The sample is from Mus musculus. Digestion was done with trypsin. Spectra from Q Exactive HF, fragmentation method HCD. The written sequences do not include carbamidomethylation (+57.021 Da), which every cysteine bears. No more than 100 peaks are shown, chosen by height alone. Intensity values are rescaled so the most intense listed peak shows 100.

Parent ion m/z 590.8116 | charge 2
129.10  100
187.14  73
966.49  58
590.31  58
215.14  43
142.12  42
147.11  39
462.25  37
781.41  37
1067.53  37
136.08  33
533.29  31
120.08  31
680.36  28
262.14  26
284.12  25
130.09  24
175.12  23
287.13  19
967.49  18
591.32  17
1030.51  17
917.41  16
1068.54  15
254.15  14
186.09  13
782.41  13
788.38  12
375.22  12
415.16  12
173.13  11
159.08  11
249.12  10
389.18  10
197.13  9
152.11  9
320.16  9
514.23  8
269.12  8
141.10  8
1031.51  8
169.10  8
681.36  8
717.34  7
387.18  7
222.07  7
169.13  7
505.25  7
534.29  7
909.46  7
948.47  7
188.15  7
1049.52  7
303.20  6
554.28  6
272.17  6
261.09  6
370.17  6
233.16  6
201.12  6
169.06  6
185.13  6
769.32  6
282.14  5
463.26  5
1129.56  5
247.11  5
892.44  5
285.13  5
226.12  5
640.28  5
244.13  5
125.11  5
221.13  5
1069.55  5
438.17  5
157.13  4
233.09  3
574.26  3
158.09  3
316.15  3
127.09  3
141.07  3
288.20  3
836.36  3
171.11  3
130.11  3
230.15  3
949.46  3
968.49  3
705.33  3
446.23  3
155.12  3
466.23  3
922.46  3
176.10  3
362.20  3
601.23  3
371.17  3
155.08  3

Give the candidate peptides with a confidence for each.
ITGQTFASLDK
Confidence: almost certain

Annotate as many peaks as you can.
y1 147.11 | y2 262.14 | y3 375.22 | y4 462.25 | y5 533.29 | y6 680.36 | y7 781.41 | y8 909.46 | y9 966.49 | y10 1067.53 | b2 215.14 | y1-H2O 129.10 | y1-NH3 130.09 | y2-H2O 244.13 | y8-NH3 892.44 | y8-H2O^2+ 446.23 | y9-H2O 948.47 | y9-NH3 949.46 | y10-H2O 1049.52 | b2-H2O 197.13 | b3-H2O 254.15 | a2 187.14 | internal TG-H2O 141.07 | internal GQ-CO 158.09 | internal TG 159.08 | internal SL-CO 173.13 | internal GQ 186.09 | internal SL 201.12 | internal TF-CO 221.13 | internal TF 249.12 | internal TGQ-H2O 269.12 | internal TGQ 287.13 | internal SLD 316.15 | internal TFA 320.16 | immonium F 120.08 | y1-H2O iso1 130.11 | a2 iso1 188.15 | y4 iso1 463.26 | y5 iso1 534.29 | y6 iso1 681.36 | y7 iso1 782.41 | y9 iso1 967.49 | y9 iso2 968.49 | y10 iso1 1068.54 | y10 iso2 1069.55
Further peaks fit a co-eluting peptide: TKPADMVIEAYGHGQR (3+), giving y1 175.12 | b2 230.15 | y5 554.28 | y6 717.34 | y7 788.38 | y8 917.41 | y9 1030.51